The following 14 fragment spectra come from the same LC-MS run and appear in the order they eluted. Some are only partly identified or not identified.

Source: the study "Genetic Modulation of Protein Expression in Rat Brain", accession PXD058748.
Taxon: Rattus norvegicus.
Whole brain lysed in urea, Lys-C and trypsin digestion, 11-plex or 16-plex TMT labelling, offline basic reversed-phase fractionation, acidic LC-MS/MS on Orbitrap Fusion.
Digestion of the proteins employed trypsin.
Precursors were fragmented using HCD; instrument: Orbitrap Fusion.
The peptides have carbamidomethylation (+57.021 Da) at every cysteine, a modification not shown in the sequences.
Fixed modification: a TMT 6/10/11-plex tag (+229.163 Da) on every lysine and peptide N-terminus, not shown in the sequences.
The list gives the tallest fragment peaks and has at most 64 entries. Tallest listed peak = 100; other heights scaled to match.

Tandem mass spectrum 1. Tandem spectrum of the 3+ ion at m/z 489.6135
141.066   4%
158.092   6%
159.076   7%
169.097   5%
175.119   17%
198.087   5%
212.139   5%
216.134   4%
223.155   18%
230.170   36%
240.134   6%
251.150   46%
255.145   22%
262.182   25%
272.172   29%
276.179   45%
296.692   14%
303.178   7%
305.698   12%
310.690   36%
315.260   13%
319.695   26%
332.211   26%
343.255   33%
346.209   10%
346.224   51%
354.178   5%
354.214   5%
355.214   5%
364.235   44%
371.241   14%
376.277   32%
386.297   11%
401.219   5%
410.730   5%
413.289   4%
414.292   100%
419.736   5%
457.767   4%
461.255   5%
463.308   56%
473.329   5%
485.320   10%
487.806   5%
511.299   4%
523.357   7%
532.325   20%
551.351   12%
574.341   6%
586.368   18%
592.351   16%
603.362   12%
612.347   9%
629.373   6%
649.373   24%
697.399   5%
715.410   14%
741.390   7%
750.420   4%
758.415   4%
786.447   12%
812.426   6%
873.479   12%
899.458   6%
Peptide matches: no confident match

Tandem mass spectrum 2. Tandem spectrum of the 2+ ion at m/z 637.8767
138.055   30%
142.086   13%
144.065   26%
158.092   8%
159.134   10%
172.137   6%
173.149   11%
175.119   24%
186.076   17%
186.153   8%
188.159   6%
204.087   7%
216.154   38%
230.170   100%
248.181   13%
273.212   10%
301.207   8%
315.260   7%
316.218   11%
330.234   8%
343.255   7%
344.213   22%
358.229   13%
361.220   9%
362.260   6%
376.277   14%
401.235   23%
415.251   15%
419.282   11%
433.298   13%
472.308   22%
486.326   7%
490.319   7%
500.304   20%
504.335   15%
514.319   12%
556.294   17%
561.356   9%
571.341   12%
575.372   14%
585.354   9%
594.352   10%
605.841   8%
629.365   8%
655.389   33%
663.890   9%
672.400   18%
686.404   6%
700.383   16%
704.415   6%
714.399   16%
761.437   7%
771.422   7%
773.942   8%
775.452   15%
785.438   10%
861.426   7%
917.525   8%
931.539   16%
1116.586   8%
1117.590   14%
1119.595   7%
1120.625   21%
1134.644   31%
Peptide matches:
  NLQDAQK | 0.65
What each peak is: y1 +K at 376.277, y2 +Q at 504.335, y3 +A at 575.372, y6 +LQD at 931.539, b1 +N at 344.213, b3 +LQ at 585.354, b4 +D at 700.383, b5 +A at 771.422, y2-H2O at 486.326, a1 at 316.218, parent-NH3++ at 629.365, intact tag at 230.170

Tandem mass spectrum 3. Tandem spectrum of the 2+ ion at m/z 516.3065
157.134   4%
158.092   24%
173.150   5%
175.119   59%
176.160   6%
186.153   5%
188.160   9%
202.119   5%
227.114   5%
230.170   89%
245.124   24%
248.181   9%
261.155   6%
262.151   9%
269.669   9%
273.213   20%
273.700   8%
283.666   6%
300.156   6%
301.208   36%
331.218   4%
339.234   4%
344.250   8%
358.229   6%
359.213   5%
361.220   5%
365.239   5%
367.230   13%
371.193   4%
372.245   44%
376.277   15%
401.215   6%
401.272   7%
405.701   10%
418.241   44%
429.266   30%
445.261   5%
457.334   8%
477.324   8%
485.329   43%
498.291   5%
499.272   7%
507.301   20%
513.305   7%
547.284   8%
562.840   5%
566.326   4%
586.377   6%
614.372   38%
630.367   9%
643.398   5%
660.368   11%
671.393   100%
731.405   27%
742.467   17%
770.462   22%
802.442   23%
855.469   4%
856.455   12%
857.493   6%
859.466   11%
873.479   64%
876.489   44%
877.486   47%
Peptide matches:
  AALEGVSR | 0.95
Monoisotopic mass: 1030.5974 Da | Error: +1.0 ppm | Intensity explained: 62% | Bonds covered: 7 of 7 | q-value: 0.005
What each peak is: y1 +R at 175.119, y2 +S at 262.151, y3 +V at 361.220, y4 +G at 418.241, y5 +E at 547.284, y6 +L at 660.368, y7 +A at 731.405, b1 +A at 301.208, b2 +A at 372.245, b3 +L at 485.329, b4 +E at 614.372, b5 +G at 671.393, b6 +V at 770.462, b7 +S at 857.493, y1-NH3 at 158.092, y2-NH3 at 245.124, y4-NH3 at 401.215, a1 at 273.213, a2 at 344.250, a3 at 457.334, a4 at 586.377, a5 at 643.398, a6 at 742.467, parent-H2O++ at 507.301, internal LEG at 300.156, internal ALEG at 371.193, intact tag at 230.170

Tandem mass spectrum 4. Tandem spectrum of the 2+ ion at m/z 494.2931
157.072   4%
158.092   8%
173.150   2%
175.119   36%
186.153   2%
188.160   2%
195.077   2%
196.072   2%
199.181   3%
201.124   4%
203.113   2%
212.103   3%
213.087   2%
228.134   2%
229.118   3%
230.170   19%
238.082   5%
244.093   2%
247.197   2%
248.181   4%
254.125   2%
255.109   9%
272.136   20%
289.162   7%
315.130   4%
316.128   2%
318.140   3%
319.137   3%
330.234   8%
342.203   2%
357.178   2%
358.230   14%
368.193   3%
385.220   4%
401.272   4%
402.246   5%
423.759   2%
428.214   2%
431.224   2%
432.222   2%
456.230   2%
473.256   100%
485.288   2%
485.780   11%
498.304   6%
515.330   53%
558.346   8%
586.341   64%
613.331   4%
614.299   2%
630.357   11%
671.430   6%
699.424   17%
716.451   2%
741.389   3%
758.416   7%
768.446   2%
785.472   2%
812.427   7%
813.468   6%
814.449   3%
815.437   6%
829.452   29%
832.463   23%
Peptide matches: no peptide assigned

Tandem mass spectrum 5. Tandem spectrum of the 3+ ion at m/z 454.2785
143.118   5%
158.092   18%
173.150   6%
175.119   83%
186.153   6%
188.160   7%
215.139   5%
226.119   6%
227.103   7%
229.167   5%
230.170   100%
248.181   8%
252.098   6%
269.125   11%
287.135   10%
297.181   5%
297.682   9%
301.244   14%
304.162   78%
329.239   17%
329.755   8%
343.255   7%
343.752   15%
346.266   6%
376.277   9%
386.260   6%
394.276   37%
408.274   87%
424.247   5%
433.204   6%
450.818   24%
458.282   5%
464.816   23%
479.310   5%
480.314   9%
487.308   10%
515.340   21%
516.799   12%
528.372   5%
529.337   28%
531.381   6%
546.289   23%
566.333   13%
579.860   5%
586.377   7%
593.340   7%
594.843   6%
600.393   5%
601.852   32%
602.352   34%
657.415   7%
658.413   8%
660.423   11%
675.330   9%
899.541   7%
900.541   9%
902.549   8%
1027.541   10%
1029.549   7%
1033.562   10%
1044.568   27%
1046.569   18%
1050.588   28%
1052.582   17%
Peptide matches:
  VKELEER | 0.95
Monoisotopic mass: 1359.8128 Da | Error: +0.7 ppm | Intensity explained: 51% | Bonds covered: 6 of 6 | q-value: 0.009
What each peak is: y1 +R at 175.119, y2 +E at 304.162, y3 +E at 433.204, y4 +L at 546.289, y5 +E at 675.330, y6++ +K at 516.799, b1 +V at 329.239, b2++ +K at 343.752, b3++ +E at 408.274, b4++ +L at 464.816, b5++ +E at 529.337, y1-NH3 at 158.092, y2-NH3 at 287.135, a1 at 301.244, internal KE at 487.308, internal KEL at 600.393, intact tag at 230.170

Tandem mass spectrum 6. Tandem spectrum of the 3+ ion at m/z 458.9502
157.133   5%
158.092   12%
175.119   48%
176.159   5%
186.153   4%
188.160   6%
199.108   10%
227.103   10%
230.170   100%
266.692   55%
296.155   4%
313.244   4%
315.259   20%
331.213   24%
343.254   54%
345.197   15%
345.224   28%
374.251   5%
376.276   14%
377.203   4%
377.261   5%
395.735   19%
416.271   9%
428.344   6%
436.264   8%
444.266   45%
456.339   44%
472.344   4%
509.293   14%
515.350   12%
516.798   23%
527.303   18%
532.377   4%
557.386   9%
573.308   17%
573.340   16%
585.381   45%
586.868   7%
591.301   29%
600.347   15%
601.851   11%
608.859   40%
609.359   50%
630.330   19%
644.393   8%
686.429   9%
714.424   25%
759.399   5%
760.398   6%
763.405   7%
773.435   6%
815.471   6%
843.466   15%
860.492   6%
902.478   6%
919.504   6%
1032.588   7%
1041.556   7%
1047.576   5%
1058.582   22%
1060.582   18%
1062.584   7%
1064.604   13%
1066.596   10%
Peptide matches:
  LLEEEKR | 0.75
  LLEEERK | 0.15
More than one peptide fits the precursor and some of the fragments.
What each peak is under the best match: y1 +R at 175.119, y2 +K at 532.377, y2++ at 266.692, y3++ +E at 331.213, y4++ +E at 395.735, y5 +E at 919.504, y6 +L at 1032.588, y6++ at 516.798, b1 +L at 343.254, b2 +L at 456.339, b3 +E at 585.381, b4 +E at 714.424, b5 +E at 843.466, y1-NH3 at 158.092, y2-NH3 at 515.350, y3-NH3 at 644.393, y4-NH3 at 773.435, y5-NH3 at 902.478, a1 at 315.259, a2 at 428.344, a3 at 557.386, a4 at 686.429, a5 at 815.471, intact tag at 230.170

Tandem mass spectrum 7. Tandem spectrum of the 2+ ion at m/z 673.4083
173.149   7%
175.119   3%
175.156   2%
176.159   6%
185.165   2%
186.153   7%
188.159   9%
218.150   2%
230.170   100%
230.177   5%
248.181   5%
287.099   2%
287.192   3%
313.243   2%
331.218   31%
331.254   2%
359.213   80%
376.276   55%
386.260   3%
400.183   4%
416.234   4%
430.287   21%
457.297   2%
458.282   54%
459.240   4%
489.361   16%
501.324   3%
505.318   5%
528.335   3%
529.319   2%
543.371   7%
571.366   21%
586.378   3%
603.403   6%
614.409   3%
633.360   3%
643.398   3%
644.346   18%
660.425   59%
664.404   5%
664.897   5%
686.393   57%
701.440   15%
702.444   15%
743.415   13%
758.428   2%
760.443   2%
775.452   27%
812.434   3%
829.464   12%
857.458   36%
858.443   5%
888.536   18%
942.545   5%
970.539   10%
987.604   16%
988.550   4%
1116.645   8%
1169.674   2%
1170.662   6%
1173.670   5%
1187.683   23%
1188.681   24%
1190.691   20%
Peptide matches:
  DIVEGNLK | 0.65
What each peak is: y1 +K at 376.276, y2 +L at 489.361, y3 +N at 603.403, y4 +G at 660.425, y6 +VE at 888.536, b2 +DI at 458.282, b4 +VE at 686.393, b5 +G at 743.415, b6 +N at 857.458, b7 +L at 970.539, y3-NH3 at 586.378, y4-NH3 at 643.398, a2 at 430.287, a6 at 829.464, a7 at 942.545, parent-H2O++ at 664.404, parent-NH3++ at 664.897, internal VEGN at 400.183, intact tag at 230.170

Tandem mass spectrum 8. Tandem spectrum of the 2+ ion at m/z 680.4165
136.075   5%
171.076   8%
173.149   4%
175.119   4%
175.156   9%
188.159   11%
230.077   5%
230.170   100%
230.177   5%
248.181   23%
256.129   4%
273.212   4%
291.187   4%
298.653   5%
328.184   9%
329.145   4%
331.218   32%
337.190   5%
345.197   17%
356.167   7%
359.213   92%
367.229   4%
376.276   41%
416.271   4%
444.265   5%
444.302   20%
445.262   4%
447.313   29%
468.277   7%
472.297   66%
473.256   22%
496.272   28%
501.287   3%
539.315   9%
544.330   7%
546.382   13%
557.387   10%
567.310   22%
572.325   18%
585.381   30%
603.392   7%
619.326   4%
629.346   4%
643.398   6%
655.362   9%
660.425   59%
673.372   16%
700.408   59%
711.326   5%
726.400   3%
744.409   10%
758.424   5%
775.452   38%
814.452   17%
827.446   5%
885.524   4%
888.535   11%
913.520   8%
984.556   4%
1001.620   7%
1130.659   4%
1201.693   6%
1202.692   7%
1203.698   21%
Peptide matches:
  ELQDVVAK | 0.40
  EIQDVVAK | 0.10
I/L variants: identical fragment masses.
What each peak is under the best match: y1 +K at 376.276, y2 +A at 447.313, y3 +V at 546.382, y6 +QDV at 888.535, y7 +L at 1001.620, b1 +E at 359.213, b2 +L at 472.297, b5 +QDV at 814.452, b6 +V at 913.520, b7 +A at 984.556, a1 at 331.218, a2 at 444.302, a6 at 885.524, intact tag at 230.170

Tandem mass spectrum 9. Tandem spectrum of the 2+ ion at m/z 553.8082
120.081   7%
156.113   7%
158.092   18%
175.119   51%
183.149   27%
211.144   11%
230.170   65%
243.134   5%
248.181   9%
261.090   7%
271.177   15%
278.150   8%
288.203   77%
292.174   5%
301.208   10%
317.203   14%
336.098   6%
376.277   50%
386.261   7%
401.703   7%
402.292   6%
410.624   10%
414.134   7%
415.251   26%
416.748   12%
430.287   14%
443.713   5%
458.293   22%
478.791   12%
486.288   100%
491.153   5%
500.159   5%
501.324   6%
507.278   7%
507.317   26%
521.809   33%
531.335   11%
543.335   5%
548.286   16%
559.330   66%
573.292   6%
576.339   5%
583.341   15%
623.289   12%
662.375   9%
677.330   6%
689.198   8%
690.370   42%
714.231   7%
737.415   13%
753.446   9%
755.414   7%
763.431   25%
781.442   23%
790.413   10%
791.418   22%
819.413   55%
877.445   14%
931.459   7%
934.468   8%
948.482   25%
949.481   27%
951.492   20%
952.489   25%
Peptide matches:
  SLEMELR | 0.70
  SIEMELR | 0.15
I/L variants: identical fragment masses.
What each peak is under the best match: y1 +R at 175.119, y2 +L at 288.203, y4 +ME at 548.286, y5 +E at 677.330, y6 +L at 790.413, b1 +S at 317.203, b2 +L at 430.287, b3 +E at 559.330, b4 +M at 690.370, b5 +E at 819.413, y1-NH3 at 158.092, y2-NH3 at 271.177, a2 at 402.292, a3 at 531.335, a4 at 662.375, a5 at 791.418, intact tag at 230.170

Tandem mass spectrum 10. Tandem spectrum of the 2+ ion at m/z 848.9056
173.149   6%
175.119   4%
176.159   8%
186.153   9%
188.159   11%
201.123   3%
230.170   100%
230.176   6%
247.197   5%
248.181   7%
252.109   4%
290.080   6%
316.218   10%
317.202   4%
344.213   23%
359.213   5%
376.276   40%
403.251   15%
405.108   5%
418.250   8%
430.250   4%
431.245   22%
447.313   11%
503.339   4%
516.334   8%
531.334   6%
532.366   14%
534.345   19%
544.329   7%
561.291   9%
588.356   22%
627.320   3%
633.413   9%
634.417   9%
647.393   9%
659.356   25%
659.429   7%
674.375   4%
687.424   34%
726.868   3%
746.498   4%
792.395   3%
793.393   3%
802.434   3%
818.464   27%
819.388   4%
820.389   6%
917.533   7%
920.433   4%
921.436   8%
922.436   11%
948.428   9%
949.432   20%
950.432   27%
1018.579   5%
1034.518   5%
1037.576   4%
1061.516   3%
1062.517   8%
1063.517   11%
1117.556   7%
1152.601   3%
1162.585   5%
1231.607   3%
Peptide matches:
  EAMIQCSLEACR | 0.80
What each peak is: y1 +R at 175.119, b1 +E at 359.213, b2 +A at 430.250, b3 +M at 561.291, b4 +I at 674.375, b5 +Q at 802.434, b8 +CSL at 1162.585, intact tag at 230.170
Likely also present: NSLDCEIVSAK [z=2] - y1 at 376.276, b2 at 431.245, y2 at 447.313, y3 at 534.345, b3 at 544.329, y4 at 633.413, b4 at 659.356, y5 at 746.498, b5 at 819.388, b6 at 948.428, b7 at 1061.516

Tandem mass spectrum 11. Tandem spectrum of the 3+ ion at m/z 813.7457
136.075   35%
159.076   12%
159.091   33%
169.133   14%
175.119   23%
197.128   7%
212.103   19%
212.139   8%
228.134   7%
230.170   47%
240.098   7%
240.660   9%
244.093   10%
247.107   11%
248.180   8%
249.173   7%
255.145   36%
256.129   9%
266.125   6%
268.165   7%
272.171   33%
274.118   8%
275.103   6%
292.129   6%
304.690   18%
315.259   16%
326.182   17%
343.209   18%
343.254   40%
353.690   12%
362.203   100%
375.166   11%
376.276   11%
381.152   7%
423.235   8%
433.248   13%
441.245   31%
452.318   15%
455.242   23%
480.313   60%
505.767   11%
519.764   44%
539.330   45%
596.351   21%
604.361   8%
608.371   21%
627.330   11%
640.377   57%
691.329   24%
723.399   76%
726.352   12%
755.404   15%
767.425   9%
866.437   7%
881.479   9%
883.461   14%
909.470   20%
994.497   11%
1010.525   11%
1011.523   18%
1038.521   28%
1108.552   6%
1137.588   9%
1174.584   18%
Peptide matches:
  M(ox)ADGAPLAGVRGGLSDGEGPPGGR | 0.55
  PHTGTGPVSTASSLGNDGDAGRR | 0.05
More than one peptide fits the precursor and some of the fragments.
What each peak is under the best match: y1 +R at 175.119, y8 at 726.352, b5 at 691.329, y19-NH3++ at 866.437, b5-CH4SO at 627.330, b7-H2O at 883.461, b9-H2O at 1011.523, intact tag at 230.170

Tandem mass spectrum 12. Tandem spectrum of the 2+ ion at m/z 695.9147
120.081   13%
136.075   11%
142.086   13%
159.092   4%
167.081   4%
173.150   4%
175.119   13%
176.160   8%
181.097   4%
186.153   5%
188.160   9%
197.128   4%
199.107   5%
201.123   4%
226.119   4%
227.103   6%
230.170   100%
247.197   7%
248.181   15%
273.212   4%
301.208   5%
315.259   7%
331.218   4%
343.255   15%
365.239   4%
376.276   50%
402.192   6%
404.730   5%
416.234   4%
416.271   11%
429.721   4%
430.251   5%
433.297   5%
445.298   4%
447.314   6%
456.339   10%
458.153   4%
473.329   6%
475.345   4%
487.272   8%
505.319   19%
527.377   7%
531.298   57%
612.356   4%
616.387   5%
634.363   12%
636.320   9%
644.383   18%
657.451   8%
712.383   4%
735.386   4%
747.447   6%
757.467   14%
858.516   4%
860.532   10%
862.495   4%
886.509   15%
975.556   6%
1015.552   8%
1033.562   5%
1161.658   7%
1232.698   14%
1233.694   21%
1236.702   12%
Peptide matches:
  VSDLLEEK | 0.35
  VSDLELEK | 0.30
The order of two neighbouring residues is in doubt.
What each peak is under the best match: y1 +K at 376.276, y2 +E at 505.319, y3 +E at 634.363, y4 +L at 747.447, y5 +L at 860.532, y6 +D at 975.556, b2 +VS at 416.271, b3 +D at 531.298, b4 +L at 644.383, b5 +L at 757.467, b6 +E at 886.509, b7 +E at 1015.552, a4 at 616.387, a6 at 858.516, intact tag at 230.170

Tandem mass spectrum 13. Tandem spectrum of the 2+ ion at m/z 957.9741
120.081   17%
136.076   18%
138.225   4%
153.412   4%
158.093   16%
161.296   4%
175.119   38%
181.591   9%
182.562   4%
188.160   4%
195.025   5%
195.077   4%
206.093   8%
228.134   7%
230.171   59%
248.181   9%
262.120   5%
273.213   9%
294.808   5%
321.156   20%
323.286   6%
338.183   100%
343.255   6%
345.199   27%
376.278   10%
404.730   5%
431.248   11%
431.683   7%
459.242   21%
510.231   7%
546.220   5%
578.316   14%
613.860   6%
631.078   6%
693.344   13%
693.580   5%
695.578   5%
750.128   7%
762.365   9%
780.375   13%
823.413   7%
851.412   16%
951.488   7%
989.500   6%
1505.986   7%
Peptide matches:
  DNFSSAVAGVVEGDYR | 0.95
Monoisotopic mass: 1913.9322 Da | Error: +0.7 ppm | Intensity explained: 72% | Bonds covered: 8 of 15 | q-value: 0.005
What each peak is: y1 +R at 175.119, y2 +Y at 338.183, y4 +GD at 510.231, b1 +D at 345.199, b2 +N at 459.242, b4 +FS at 693.344, b5 +S at 780.375, b6 +A at 851.412, y1-NH3 at 158.093, y2-NH3 at 321.156, b5-H2O at 762.365, a2 at 431.248, a3 at 578.316, a6 at 823.413, internal VAG at 228.134, internal NF at 262.120, immonium F at 120.081, immonium Y at 136.076, intact tag at 230.171

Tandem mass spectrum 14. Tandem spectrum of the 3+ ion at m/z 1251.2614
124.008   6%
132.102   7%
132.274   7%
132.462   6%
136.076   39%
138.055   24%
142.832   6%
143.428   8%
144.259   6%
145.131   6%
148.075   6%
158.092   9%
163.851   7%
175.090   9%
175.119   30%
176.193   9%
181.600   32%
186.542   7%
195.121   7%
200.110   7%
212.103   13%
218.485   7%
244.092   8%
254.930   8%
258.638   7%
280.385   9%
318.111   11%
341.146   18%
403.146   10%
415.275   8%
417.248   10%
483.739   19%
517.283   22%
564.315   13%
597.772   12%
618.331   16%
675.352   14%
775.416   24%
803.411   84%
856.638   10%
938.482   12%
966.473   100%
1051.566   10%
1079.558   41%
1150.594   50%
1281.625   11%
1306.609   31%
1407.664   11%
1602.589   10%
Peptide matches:
  GTETGQYLAMDTEGLLYGSQTPNEECLFLER | 0.90
Monoisotopic mass: 3750.7596 Da | Error: +0.7 ppm | Intensity explained: 72% | Bonds covered: 14 of 30 | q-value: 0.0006
What each peak is: y1 +R at 175.119, y3 +LE at 417.248, y4 +F at 564.315, y7++ +ECL at 483.739, y10 +PNE at 1306.609, y11 +T at 1407.664, b3 +GTE at 517.283, b4 +T at 618.331, b5 +G at 675.352, b6 +Q at 803.411, b7 +Y at 966.473, b8 +L at 1079.558, b9 +A at 1150.594, b10 +M at 1281.625, y1-NH3 at 158.092, a6 at 775.416, a7 at 938.482, a8 at 1051.566, internal PN at 212.103, internal NE at 244.092, internal AMD at 318.111, internal PNE at 341.146, internal DTEG at 403.146, immonium Y at 136.076